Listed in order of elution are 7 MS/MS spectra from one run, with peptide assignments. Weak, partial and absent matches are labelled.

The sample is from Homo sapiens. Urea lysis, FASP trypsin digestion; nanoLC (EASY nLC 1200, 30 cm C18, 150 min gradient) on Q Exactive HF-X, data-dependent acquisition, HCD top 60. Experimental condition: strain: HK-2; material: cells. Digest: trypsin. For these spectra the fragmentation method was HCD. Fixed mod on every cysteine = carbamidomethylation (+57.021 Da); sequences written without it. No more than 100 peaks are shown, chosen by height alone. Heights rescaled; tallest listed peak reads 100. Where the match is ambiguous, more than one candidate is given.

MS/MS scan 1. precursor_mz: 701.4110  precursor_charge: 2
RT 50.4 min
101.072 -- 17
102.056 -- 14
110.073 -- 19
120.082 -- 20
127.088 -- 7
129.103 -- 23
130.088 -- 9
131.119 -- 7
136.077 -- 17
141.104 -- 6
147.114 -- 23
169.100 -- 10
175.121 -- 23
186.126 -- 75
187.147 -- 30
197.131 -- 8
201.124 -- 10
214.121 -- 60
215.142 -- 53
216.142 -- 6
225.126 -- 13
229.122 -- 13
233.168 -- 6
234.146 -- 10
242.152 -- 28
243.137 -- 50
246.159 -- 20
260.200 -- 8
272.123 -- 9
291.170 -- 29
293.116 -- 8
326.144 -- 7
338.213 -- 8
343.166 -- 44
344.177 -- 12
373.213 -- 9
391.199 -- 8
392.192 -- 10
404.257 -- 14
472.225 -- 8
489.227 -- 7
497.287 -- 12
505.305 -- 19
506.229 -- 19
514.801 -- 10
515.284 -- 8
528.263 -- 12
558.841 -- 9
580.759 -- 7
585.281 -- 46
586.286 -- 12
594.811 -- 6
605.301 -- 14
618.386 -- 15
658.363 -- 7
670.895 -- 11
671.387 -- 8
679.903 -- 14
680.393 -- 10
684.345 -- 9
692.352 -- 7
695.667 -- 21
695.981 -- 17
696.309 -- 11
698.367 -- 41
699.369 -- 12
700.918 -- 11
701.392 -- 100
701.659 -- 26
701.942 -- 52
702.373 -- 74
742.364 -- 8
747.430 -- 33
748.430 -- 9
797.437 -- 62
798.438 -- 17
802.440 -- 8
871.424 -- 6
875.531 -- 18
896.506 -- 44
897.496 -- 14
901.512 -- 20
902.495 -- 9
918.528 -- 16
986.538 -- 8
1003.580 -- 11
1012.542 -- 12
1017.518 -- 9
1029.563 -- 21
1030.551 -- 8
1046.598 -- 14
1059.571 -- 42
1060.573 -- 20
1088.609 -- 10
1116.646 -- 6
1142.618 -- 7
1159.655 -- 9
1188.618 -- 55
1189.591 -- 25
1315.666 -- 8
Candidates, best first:
* ELIQK(carb)ELTIGSK [90%]
Chemical formula: C61H108N16O21 | Neutral mass: 1400.807 Da
Ion assignments: 147.114 is y1, 234.146 is y2, 291.170 is y3, 404.257 is y4, 505.305 is y5, 618.386 is y6, 747.430 is y7, 918.528 is y8, 1046.598 is y9, 1159.655 is y10, 243.137 is b2, 897.496 is b7, 129.103 is y1-18, 130.088 is y1-17, 901.512 is y8-17, 1029.563 is y9-17, 514.801 is y9-18^2+, 515.284 is y9-17^2+, 225.126 is b2-18, 338.213 is b3-18, 102.056 is a1, 215.142 is a2, 101.072 is Imm-Q, 748.430 is y7 M+1

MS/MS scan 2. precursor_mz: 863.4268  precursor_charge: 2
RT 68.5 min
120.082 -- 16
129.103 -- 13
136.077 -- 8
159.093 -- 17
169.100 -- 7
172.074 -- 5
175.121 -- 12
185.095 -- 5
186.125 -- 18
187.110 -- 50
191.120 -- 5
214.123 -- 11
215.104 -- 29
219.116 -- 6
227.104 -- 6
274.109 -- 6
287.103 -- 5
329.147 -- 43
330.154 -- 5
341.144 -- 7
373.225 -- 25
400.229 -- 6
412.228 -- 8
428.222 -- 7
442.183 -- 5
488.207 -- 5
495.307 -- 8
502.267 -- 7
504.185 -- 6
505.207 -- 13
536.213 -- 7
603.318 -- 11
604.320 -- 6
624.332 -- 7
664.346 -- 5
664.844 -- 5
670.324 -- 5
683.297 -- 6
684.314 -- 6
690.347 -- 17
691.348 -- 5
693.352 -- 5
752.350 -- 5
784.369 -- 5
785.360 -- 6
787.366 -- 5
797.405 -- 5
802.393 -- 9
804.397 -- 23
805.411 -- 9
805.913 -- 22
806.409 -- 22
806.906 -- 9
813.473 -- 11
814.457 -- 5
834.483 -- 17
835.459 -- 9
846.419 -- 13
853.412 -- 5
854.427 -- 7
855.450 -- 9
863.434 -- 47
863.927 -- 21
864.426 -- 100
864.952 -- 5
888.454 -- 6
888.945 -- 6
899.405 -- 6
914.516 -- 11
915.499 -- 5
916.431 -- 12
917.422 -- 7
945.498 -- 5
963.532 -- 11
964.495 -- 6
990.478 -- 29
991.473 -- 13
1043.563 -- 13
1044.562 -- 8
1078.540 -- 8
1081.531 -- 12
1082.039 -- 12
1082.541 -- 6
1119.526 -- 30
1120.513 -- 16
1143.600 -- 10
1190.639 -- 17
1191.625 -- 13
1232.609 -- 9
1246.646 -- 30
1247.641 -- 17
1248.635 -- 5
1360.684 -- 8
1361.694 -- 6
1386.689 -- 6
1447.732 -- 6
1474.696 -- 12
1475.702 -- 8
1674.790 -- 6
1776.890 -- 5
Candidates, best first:
* DPEGHFETPIWIER [98%]
Chemical formula: C79H112N20O24 | Neutral mass: 1724.839 Da
Ion assignments: 175.121 is y1, 603.318 is y4, 813.473 is y6, 914.516 is y7, 1043.563 is y8, 1190.639 is y9, 664.346 is y10^2+, 805.913 is y13^2+, 536.213 is b5, 683.297 is b6, 400.229 is y3-17, 797.405 is y13-17^2+, 185.095 is a2, 854.427 is prec-18^2+, 120.082 is Imm-F, 159.093 is Imm-W, 604.320 is y4 M+1, 664.844 is y10^2+ M+1, 806.409 is y13^2+ M+1, 806.906 is y13^2+ M+2, 1044.562 is y8 M+1

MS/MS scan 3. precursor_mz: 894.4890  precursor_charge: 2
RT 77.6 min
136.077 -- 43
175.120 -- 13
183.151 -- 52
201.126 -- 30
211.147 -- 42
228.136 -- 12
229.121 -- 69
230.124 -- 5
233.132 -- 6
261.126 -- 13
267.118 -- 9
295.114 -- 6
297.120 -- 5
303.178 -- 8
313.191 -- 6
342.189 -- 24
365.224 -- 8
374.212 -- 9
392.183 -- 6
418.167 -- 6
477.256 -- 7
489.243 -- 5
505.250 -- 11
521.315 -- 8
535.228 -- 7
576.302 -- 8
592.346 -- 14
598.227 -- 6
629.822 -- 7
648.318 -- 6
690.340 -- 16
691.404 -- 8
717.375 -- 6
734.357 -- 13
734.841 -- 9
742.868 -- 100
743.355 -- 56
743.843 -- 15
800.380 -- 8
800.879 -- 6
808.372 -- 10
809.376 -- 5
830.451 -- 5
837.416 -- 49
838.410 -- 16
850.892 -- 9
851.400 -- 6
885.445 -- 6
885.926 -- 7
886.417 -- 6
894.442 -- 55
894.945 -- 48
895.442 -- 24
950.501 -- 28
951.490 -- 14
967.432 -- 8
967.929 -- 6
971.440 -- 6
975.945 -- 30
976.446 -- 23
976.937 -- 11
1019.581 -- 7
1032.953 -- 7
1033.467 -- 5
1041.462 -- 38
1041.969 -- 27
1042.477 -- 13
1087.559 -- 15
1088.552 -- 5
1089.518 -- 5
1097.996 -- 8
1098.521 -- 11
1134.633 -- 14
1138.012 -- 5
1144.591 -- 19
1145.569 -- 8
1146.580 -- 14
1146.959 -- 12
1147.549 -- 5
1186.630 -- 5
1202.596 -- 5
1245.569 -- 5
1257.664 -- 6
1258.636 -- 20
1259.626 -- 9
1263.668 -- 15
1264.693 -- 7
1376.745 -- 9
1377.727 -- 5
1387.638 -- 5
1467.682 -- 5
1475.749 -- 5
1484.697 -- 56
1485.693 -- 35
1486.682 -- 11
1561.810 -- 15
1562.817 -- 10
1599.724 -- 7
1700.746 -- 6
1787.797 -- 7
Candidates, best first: unknown
Neutral mass: 1786.963 Da

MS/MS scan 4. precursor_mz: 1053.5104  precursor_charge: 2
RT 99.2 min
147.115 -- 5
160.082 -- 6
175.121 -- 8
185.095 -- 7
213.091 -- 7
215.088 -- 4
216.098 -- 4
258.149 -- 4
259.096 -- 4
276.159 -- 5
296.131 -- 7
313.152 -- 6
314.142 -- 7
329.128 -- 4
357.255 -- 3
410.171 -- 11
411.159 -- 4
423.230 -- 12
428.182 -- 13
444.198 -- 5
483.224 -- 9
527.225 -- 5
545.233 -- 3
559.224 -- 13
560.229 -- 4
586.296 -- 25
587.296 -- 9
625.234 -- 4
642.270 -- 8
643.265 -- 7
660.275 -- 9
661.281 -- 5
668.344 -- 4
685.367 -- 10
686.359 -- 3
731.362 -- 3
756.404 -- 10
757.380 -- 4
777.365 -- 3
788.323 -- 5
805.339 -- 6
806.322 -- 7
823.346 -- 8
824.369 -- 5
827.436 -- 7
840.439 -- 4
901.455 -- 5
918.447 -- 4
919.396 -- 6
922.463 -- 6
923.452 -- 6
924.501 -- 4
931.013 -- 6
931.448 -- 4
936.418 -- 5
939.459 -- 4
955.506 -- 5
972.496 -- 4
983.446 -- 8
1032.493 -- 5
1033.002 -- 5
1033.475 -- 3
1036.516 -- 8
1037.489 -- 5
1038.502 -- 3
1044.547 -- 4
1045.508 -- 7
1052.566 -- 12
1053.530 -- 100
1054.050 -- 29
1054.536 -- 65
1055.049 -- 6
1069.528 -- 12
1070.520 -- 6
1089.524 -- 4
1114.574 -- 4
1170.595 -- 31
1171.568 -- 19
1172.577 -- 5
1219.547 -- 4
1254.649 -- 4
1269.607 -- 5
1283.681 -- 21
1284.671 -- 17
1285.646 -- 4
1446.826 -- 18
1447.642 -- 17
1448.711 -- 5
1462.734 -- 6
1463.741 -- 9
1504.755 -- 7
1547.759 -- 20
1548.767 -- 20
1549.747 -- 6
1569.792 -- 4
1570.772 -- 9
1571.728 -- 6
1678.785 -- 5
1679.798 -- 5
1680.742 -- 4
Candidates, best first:
* DPTNMTYITNQAAVYFEK [99%]
Chemical formula: C94H140N22O31S | Neutral mass: 2105.006 Da
Ion assignments: 147.115 is y1, 276.159 is y2, 423.230 is y3, 586.296 is y4, 685.367 is y5, 756.404 is y6, 827.436 is y7, 955.506 is y8, 1069.528 is y9, 1170.595 is y10, 1283.681 is y11, 213.091 is b2, 314.142 is b3, 428.182 is b4, 559.224 is b5, 660.275 is b6, 823.346 is b7, 936.418 is b8, 1037.489 is b9, 258.149 is y2-18, 668.344 is y5-17, 296.131 is b3-18, 410.171 is b4-18, 411.159 is b4-17, 642.270 is b6-18, 805.339 is b7-18, 806.322 is b7-17, 919.396 is b8-17, 185.095 is a2, 444.198 is int. PTNM, 560.229 is b5 M+1, 587.296 is y4 M+1, 661.281 is b6 M+1, 1038.502 is b9 M+1

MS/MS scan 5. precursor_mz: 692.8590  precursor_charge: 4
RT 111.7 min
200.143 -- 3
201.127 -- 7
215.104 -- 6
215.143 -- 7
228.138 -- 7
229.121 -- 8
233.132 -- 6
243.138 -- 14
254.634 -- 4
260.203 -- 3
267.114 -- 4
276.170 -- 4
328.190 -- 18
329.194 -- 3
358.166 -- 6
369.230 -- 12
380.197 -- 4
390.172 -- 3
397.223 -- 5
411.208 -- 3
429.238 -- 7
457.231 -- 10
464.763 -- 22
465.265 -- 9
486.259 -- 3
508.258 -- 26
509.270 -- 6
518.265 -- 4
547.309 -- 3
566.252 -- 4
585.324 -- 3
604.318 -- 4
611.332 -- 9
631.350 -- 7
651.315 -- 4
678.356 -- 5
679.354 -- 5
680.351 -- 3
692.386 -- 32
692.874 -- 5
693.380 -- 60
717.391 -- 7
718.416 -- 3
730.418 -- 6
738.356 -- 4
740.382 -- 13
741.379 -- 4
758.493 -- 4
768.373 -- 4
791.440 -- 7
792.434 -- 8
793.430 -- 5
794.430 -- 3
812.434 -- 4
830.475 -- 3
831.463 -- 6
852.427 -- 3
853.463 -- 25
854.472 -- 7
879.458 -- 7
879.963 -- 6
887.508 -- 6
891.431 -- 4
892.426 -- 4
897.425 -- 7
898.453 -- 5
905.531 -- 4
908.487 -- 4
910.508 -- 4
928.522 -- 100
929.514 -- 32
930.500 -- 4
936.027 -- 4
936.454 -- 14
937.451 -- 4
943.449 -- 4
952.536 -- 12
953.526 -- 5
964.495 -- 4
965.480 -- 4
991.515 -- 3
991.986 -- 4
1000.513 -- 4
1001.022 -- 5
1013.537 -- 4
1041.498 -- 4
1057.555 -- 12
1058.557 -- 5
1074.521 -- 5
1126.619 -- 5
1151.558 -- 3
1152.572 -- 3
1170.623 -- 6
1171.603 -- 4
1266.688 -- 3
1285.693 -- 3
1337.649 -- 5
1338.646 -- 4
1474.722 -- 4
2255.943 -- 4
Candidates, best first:
* HEIQPYEIALVHWENEELNYIK picked at isotope +1 [90%]
Chemical formula: C128H187N31O38 | Neutral mass: 2767.407 Da (M+1 peak)
Ion assignments: 260.203 is y2, 908.487 is y7, 1151.558 is y9, 1337.649 is y10, 1474.722 is y11, 879.458 is y14^2+, 1000.513 is y16^2+, 267.114 is b2, 380.197 is b3, 508.258 is b4, 254.634 is b4^2+, 768.373 is b6, 897.425 is b7, 891.431 is y7-17, 991.515 is y16-18^2+, 991.986 is y16-17^2+, 740.382 is a6, 741.379 is a6 M+1, 879.963 is y14^2+ M+1, 1001.022 is y16^2+ M+1, 1152.572 is y9 M+1, 1338.646 is y10 M+1

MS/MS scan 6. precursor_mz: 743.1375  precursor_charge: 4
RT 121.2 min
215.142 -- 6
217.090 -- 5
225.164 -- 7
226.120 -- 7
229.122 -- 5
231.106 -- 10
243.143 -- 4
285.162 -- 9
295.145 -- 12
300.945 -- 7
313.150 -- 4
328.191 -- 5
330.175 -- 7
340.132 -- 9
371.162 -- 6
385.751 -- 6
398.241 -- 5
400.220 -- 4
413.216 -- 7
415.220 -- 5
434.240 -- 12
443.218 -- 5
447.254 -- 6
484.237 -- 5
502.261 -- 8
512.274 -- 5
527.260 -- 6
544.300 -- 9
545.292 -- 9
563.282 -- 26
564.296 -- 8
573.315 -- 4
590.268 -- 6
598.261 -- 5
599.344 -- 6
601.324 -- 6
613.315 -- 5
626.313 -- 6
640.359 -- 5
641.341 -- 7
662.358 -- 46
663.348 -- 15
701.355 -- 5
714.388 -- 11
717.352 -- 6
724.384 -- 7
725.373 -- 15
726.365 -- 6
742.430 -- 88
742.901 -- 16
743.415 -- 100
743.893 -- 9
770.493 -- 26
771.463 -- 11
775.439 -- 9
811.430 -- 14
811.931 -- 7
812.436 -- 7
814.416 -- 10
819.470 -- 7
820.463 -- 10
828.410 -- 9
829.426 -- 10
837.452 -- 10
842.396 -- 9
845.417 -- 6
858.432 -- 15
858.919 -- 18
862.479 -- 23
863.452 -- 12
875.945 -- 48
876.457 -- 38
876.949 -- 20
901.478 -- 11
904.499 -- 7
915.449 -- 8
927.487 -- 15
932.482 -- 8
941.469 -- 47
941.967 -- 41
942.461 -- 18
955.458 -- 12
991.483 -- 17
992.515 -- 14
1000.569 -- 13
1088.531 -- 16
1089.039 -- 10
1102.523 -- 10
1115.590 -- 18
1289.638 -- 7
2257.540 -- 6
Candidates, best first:
* RWGDSVLLVDLTHEEMPQSIVEATSR picked at isotope +1 [90%]
Chemical formula: C128H206N36O43S | Neutral mass: 2968.521 Da (M+1 peak)
Ion assignments: 434.240 is y4, 563.282 is y5, 662.358 is y6, 775.439 is y7, 862.479 is y8, 544.300 is y10^2+, 400.220 is b3, 701.355 is b6, 814.416 is b7, 927.487 is b8, 811.430 is b14^2+, 875.945 is b15^2+, 941.469 is b16^2+, 932.482 is b16-18^2+, 1088.531 is b19-18^2+, 328.191 is int. LVD, 415.220 is int. DSVL, 811.931 is b14^2+ M+1, 812.436 is b14^2+ M+2, 941.967 is b16^2+ M+1, 942.461 is b16^2+ M+2, 1089.039 is b19-18^2+ M+1

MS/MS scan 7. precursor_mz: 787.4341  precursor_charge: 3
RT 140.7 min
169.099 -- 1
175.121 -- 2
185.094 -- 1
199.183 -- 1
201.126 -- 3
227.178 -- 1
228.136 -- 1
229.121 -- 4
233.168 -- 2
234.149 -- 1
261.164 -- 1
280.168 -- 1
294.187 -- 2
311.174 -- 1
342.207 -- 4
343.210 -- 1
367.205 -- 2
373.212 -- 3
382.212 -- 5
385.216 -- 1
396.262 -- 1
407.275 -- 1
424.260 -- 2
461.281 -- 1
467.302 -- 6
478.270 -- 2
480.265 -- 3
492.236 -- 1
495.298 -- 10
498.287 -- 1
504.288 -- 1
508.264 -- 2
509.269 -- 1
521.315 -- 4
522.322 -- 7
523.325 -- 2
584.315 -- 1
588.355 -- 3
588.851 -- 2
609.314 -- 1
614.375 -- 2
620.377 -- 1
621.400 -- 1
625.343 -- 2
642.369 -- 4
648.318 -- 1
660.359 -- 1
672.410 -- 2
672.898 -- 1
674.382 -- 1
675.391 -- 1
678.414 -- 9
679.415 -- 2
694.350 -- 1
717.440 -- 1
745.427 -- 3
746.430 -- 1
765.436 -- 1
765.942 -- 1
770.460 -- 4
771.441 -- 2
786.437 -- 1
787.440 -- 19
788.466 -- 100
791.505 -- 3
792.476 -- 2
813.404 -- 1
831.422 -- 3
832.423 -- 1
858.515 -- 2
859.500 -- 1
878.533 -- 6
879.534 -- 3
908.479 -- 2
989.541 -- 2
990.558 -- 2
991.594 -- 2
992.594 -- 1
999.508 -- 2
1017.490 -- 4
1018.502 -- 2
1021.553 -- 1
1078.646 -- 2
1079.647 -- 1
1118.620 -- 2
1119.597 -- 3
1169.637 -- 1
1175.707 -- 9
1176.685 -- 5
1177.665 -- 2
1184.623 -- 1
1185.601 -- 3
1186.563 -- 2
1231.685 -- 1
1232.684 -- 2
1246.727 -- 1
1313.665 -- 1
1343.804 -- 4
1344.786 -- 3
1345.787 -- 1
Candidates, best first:
* EPLWTGFWPAPSLSLGVPLHR [99%]
Chemical formula: C114H166N28O27 | Neutral mass: 2359.280 Da
Ion assignments: 175.121 is y1, 522.322 is y4, 621.400 is y5, 678.414 is y6, 791.505 is y7, 878.533 is y8, 991.594 is y9, 1078.646 is y10, 1175.707 is y11, 588.355 is y11^2+, 1246.727 is y12, 1343.804 is y13, 672.410 is y13^2+, 765.436 is y14^2+, 831.422 is b7, 1017.490 is b8, 1185.601 is b10, 508.264 is b4-18, 609.314 is b5-18, 813.404 is b7-18, 509.269 is b4-18 M+1, 523.325 is y4 M+1, 588.851 is y11^2+ M+1, 679.415 is y6 M+1, 765.942 is y14^2+ M+1, 832.423 is b7 M+1, 879.534 is y8 M+1, 992.594 is y9 M+1, 1018.502 is b8 M+1, 1079.647 is y10 M+1